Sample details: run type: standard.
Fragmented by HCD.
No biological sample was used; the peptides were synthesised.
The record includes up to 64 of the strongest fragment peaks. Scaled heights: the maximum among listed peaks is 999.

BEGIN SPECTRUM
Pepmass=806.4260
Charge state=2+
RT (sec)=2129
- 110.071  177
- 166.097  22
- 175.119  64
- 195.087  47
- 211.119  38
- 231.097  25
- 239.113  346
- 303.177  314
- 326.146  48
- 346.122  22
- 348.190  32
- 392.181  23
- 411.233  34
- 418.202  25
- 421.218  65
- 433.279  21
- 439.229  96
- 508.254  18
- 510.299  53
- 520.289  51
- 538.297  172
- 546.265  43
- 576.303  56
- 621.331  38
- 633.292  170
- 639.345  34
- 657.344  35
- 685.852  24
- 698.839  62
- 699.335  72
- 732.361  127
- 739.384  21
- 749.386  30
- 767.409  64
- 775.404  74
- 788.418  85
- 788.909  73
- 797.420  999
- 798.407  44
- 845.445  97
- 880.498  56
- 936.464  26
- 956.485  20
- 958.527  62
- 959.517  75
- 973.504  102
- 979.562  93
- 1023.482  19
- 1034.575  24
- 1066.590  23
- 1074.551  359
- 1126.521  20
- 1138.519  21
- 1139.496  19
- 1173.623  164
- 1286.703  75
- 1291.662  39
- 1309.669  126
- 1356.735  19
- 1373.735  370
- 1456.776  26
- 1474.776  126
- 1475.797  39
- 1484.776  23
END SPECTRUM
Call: HTSLVTQLVSQDQR
Conf.: 99%
Mods: none
Chemical formula: C67H114N22O24
Mass error: -0.1 ppm
Explained intensity: 80%
Bond coverage: 13 of 13
Ion assignments:
imm. H 110.071
y1 175.119
a2 211.119
b2 239.113
y2 303.177
b3 326.146
a4 411.233
y3 418.202
b4-H2O 421.218
b4 439.229
a5 510.299
b5-H2O 520.289
b5 538.297
y4 546.265
b6-H2O 621.331
y5 633.292
b6 639.345
y6 732.361
b7-H2O 749.386
b7 767.409
precursor-H2O^2 797.420
y7 845.445
y8-NH3 956.485
y8 973.504
b9 979.562
b10 1066.590
y9 1074.551
y10 1173.623
y11 1286.703
b12-H2O 1291.662
b12 1309.669
y12 1373.735
y13-H2O 1456.776
y13 1474.776